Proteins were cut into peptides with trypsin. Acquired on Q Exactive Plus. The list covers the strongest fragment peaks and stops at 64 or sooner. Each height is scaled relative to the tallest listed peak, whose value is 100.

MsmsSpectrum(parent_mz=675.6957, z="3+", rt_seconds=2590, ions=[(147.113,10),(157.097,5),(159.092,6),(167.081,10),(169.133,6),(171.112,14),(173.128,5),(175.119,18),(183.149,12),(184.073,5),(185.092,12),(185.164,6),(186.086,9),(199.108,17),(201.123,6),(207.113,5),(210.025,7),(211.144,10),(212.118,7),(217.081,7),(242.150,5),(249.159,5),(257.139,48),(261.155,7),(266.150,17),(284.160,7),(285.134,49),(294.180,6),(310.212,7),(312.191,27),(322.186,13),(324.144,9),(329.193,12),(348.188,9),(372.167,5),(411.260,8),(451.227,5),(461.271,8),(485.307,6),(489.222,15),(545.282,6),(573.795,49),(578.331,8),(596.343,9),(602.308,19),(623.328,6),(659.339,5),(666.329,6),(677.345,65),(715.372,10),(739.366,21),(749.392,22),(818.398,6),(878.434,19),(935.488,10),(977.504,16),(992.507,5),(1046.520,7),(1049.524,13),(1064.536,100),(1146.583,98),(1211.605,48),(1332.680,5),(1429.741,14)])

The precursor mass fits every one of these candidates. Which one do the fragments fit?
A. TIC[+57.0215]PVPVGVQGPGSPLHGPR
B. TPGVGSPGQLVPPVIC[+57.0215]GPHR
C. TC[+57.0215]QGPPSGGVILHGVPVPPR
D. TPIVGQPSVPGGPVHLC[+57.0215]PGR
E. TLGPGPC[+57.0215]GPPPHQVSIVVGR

Answer: D, TPIVGQPSVPGGPVHLC[+57.0215]PGR.

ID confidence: high
Matched peaks: 171.112 [a2], 175.119 [y1], 199.108 [b2], 266.150 [int. PSV-H2O], 284.160 [int. PSV], 294.180 [b3-H2O], 310.212 [int. PIV], 312.191 [b3], 329.193 [y3], 411.260 [b4], 489.222 [y4], 545.282 [int. PGGPVH], 573.795 [y11^2], 578.331 [b6-H2O], 596.343 [b6], 602.308 [y5], 623.328 [y12^2], 715.372 [y14^2], 739.366 [y6], 935.488 [y8], 992.507 [y9], 1049.524 [y10], 1146.583 [y11], 1332.680 [y13], 1429.741 [y14]
Apparently also in the isolation window: HFSVEGQLEFR [z=2] - 285.134 [b2], 322.186 [y2], 372.167 [b3], 451.227 [y3], 749.392 [y6], 878.434 [y7], 977.504 [y8], 1064.536 [y9], 1211.605 [y10]